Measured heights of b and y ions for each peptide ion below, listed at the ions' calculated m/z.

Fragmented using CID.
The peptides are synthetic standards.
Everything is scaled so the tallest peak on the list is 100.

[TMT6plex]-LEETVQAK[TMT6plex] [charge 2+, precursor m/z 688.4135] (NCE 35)
343.254 52 b1
376.276 63 y1
447.313 67 y2
472.297 77 b2
517.290 1 y7(2+)
575.371 98 y3
601.339 100 b3
702.387 50 b4
775.488 86 y5
801.456 64 b5
904.530 78 y6
929.514 56 b6
1000.551 35 b7
1033.573 65 y7

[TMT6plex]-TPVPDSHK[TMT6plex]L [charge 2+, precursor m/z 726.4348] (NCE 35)
331.218 44 b1
357.229 3 y4(2+)
428.271 2 b2
463.269 20 y6(2+)
482.258 1 b7(2+)
489.360 14 y2
512.803 1 y7(2+)
527.339 31 b3
561.329 15 y8(2+)
624.392 2 b4
626.419 7 y3
660.887 50 b8(2+)
713.451 74 y4
739.419 50 b5
826.451 3 b6
828.478 3 y5
925.530 66 y6
963.510 8 b7
1024.599 2 y7
1121.652 100 y8

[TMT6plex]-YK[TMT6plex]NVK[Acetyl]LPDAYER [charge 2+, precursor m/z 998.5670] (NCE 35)
393.234 3 b1
432.217 2 y7(2+)
467.225 3 y3
538.262 100 y4
623.825 17 y10(2+)
653.289 2 y5
672.426 1 b7(2+)
729.940 22 b8(2+)
750.342 45 y6
765.458 7 b9(2+)
802.454 10 y11(2+)
846.990 6 b10(2+)
863.426 19 y7
864.534 23 b3
911.511 13 b11(2+)
963.603 18 b4
1033.531 18 y8
1132.600 13 y9
1133.708 49 b5
1246.643 72 y10
1458.872 94 b8
1529.909 2 b9
1603.901 6 y11
1692.973 2 b10
1822.015 14 b11

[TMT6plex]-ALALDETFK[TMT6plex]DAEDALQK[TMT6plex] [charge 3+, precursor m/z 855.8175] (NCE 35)
301.207 8 b1
376.276 16 y1
414.291 11 b2
485.328 15 b3
504.334 12 y2
598.413 9 b4
617.418 10 y3
688.456 66 y4
713.440 41 b5
724.432 21 b9(2+)
738.427 6 y9(2+)
781.945 44 b10(2+)
803.482 20 y5
811.961 7 y10(2+)
817.464 14 b11(2+)
842.482 9 b6
862.485 6 y11(2+)
881.985 24 b12(2+)
927.006 52 y12(2+)
932.525 6 y6
939.498 100 b13(2+)
943.530 4 b7
975.017 6 b14(2+)
984.520 13 y13(2+)
1003.562 36 y7
1031.559 18 b15(2+)
1041.062 17 y14(2+)
1076.581 21 y15(2+)
1090.598 3 b8
1095.588 18 b16(2+)
1118.589 9 y8
1133.123 24 y16(2+)
1562.883 2 b10
1723.963 2 y11
1877.990 1 b13

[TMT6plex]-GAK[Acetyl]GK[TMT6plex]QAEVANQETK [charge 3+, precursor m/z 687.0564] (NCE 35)
248.160 12 y2
287.192 3 b1
293.182 2 b4(2+)
310.156 1 y5(2+)
345.674 6 y6(2+)
358.229 3 b2
377.203 6 y3
395.209 4 y7(2+)
459.730 6 y8(2+)
471.810 10 b5(2+)
495.249 5 y9(2+)
505.262 6 y4
528.334 8 b3
535.840 23 b6(2+)
559.278 3 y10(2+)
571.358 22 b7(2+)
585.356 8 b4
619.305 6 y5
635.880 63 b8(2+)
690.342 1 y6
720.932 49 b10(2+)
737.907 3 y11(2+)
766.418 5 y12(2+)
777.954 24 b11(2+)
789.410 10 y7
841.983 38 b12(2+)
851.470 5 y13(2+)
886.989 3 y14(2+)
906.504 100 b13(2+)
918.453 5 y8
942.614 19 b5
957.028 30 b14(2+)
989.490 3 y9
1117.548 2 y10
1141.709 1 b7

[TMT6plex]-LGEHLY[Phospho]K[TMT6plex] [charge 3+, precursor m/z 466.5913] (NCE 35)
333.692 51 b4(2+)
343.254 2 b1
366.698 100 y3(2+)
376.276 31 y1
390.234 16 b5(2+)
400.276 3 b2
435.228 23 y4(2+)
511.749 10 b6(2+)
528.260 4 y6(2+)
529.318 47 b3
619.305 63 y2
666.377 55 b4
732.389 18 y3
779.461 1 b5

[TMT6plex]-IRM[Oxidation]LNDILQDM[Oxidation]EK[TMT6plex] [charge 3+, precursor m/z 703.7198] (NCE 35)
343.254 33 b1
376.276 67 y1
494.776 83 b6(2+)
505.318 50 y2
551.318 50 b7(2+)
607.860 50 b8(2+)
646.391 33 b3
652.354 83 y3
671.889 67 b9(2+)
675.842 33 y9(2+)
729.403 100 b10(2+)
767.381 50 y4
802.921 17 b11(2+)
867.442 33 b12(2+)
883.953 33 y12(2+)
895.439 33 y5
1008.523 17 y6
1121.607 50 y7